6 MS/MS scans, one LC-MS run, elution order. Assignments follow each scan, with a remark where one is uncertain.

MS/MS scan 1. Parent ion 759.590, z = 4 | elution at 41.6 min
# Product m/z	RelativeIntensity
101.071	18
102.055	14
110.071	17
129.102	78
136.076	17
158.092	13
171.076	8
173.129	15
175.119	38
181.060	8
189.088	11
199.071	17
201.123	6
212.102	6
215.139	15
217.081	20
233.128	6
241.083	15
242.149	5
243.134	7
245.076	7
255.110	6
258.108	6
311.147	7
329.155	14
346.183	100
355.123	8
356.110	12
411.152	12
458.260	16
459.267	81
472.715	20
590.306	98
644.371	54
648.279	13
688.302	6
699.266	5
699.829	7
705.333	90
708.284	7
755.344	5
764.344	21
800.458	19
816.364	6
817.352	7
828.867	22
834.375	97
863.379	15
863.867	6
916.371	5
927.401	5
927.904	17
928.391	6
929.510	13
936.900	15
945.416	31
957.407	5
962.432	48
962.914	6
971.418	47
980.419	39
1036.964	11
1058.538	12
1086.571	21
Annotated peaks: y3 (346.18); y5 (590.31); y7 (834.38); y6 (705.33); y4 (459.27); y8 (962.43); b17-H2O^2 (971.42); b17^2 (980.42); y1 (175.12); y8-NH3 (945.42); b14^2 (828.87); b13^2 (764.34); int(TD) (217.08); y8-H2O^2 (472.72); immonium Q (101.07); immonium H (110.07); int(TD-H2O) (199.07); b16-H2O^2 (927.90); b4 (458.26); int(LT) (215.14); int(SL-CO) (173.13); b15-H2O^2 (863.38); b16^2 (936.90); immonium E (102.06); y3-NH3 (329.16); y1-NH3 (158.09); b18^2 (1036.96); int(TS) (189.09); int(TS-H2O) (171.08); y7-NH3 (817.35); b12^2 (699.83); int(DE) (245.08); y7-H2O (816.36); int(SL) (201.12); int(QE) (258.11); b16-NH3^2 (928.39); b15-NH3^2 (863.87); y6-NH3 (688.30); int(LQ) (242.15); b13-H2O^2 (755.34)
Proposed sequence: KLTDTSKDEENHEESESLQEDMLGNR selected as M+1
Confidence: good, 85%

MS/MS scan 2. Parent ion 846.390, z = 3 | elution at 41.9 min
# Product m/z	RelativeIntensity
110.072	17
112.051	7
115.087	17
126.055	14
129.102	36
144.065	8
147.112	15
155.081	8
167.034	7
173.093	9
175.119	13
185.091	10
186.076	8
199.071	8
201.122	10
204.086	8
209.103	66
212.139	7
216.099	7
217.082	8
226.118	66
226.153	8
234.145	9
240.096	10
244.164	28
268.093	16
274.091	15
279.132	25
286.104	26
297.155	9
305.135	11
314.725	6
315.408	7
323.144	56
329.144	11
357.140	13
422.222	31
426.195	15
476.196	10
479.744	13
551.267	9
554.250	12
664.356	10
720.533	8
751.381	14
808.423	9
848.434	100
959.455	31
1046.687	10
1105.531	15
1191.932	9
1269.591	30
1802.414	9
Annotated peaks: y8 (848.43); y1-H2O (129.10); y4 (422.22); y9-NH3 (959.46); b3-H2O (286.10); y1 (147.11); y10 (1105.53); int(PQAE) (426.20); y7 (751.38); y9-H2O^2 (479.74); b4-H2O (357.14); int(QAE) (329.14); b5 (476.20); y6 (664.36); y5 (551.27); y2 (234.15); int(PQA) (297.16); b2 (217.08); b2-H2O (199.07)
Proposed sequence: DTSATSQSVN(deam)GSPQAEQPSLESTSK
Confidence: fair, 70%
Could also be: DTSATSQ(deam)SVNGSPQAEQPSLESTSK (speculative, 5%); DTSATSQSVNGSPQ(deam)AEQPSLESTSK (speculative, 5%)

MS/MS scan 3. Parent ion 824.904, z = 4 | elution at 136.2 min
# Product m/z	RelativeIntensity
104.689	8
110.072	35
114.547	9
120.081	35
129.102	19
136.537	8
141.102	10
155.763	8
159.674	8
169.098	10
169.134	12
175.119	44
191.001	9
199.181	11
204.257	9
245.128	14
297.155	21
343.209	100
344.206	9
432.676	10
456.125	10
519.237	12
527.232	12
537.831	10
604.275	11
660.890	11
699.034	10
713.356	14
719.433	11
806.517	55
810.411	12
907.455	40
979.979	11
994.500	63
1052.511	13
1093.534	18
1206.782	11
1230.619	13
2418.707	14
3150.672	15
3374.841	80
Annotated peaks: y3 (343.21); y10 (994.50); y1 (175.12); y9 (907.46); immonium H (110.07); immonium F (120.08); int(PAQ) (297.16); b2 (245.13); y7 (713.36); y12 (1230.62); b10^2 (527.23); y8 (810.41); b12-H2O^2 (604.28); y19^2 (979.98); int(PA) (169.10); int(PA-CO) (141.10)
Proposed sequence: FPVPHN(deam)GSSEATLPAQMSTLHVSPPPSADPAR
Confidence: good, 90%

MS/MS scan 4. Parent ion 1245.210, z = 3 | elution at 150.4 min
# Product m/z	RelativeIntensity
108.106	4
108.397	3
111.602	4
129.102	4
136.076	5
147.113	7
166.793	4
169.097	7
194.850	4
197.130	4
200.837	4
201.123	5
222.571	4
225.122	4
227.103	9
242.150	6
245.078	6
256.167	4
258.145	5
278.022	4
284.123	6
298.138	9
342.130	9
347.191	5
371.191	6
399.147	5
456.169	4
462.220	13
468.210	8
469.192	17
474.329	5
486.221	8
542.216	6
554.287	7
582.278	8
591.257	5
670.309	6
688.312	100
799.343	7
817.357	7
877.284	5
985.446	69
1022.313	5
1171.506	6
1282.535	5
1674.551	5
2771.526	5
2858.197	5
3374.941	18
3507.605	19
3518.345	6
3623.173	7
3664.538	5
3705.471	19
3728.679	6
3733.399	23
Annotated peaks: y6 (688.31); y9 (985.45); b4-NH3 (469.19); y4 (462.22); int(EPA) (298.14); int(EP) (227.10); int(PED) (342.13); b4 (486.22); b5-NH3 (582.28); b4-H2O (468.21); y1 (147.11); y7 (817.36); int(PA) (169.10); y7-H2O (799.34); y11 (1171.51); int(PGE) (284.12); int(ED) (245.08); b2 (242.15); y6-H2O (670.31); b3 (371.19); immonium Y (136.08); int(LS) (201.12); y5 (591.26); y12-NH3 (1282.54); y2-H2O (258.15); y3 (347.19); b2-NH3 (225.12); y1-H2O (129.10); int(PGEDG) (456.17)
Proposed sequence: QLEDILSTYC(cam)VDNNQGGPGEDGAQGEPAEPEDAEK selected as M+1
Confidence: good, 90%

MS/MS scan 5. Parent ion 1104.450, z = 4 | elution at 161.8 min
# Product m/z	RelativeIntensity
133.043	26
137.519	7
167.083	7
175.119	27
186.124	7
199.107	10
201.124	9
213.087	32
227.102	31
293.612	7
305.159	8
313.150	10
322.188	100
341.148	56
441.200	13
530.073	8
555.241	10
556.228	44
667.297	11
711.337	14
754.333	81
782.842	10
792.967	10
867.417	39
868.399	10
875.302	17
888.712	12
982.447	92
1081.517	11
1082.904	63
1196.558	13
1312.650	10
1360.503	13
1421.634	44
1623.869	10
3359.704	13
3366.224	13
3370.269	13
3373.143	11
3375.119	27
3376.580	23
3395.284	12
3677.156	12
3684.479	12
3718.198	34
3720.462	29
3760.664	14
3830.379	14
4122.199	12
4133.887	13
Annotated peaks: y2 (322.19); y8 (982.45); y6 (754.33); b20^2 (1082.90); y12 (1421.63); y7 (867.42); int(PD) (213.09); int(PE) (227.10); y1 (175.12); immonium C(cam) (133.04); b9 (875.30); y12^2 (711.34); b25^2 (1360.50); y5 (667.30); y9 (1081.52); y13-NH3^2 (782.84); int(PE-CO) (199.11); int(PENVD) (555.24); b22^3 (792.97); int(IS) (201.12); y2-NH3 (305.16)
Proposed sequence: DSDGDGRGDAC(cam)KDDFDHDSVPDIDDIC(cam)PENVDISETDFR selected as M+1
Confidence: fair, 70%
Could also be: DSDGDGRGDAC(cam)KDDFDHDSVPDIDDIC(cam)PEN(deam)VDISETDFR (speculative, 15%)

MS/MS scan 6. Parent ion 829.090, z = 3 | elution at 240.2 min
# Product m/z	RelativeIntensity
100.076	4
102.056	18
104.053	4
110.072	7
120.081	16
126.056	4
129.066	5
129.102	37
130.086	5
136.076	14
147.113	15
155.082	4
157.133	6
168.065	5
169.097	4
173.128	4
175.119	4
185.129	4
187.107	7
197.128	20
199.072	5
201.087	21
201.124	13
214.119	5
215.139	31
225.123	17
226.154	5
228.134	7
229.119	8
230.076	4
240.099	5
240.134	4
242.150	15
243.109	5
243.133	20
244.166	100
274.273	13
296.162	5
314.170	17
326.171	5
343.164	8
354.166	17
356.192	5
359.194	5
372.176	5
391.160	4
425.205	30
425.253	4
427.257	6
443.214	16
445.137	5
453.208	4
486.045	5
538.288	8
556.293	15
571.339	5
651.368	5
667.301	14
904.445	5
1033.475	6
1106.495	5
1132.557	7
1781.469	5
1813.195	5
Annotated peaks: y2 (244.17); y1-H2O (129.10); a2 (215.14); b4-H2O (425.21); int(EA) (201.09); b2 (243.13); a1 (102.06); int(LEA) (314.17); b2-H2O (225.12); b3-H2O (354.17); b4 (443.21); b5 (556.29); y1 (147.11); int(IQ) (242.15); int(LD-CO) (201.12); b5-H2O (538.29); int(LD) (229.12); int(NLD) (343.16); int(NL) (228.13); y10 (1132.56); int(AL-CO) (157.13); int(LEAL) (427.26); int(QN) (243.11); y5 (571.34); int(NV) (214.12); y3 (359.19); y2-H2O (226.15); int(IQN) (356.19); b3 (372.18); y1-NH3 (130.09); int(LEA-H2O) (296.16); y8 (904.45); b6-H2O (651.37); int(DN) (230.08); immonium M (104.05); int(AL) (185.13)
Proposed sequence: ELEALIQNLDNVVEDSMLVDPK selected as M+1
Confidence: good, 85%

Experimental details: The sample was prepared from Homo sapiens. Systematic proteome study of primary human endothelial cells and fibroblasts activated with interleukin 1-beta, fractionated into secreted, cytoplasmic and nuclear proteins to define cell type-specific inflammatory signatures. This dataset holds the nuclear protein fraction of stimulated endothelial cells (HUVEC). Sample details: strain: HUVEC (primary human umbilical vein endothelial cells); material: endothelial cells; treatment: interleukin 1-beta; extract: nuclear protein fraction; method: label-free DDA, Q Exactive. Protease: trypsin. Fragmentation technique: HCD.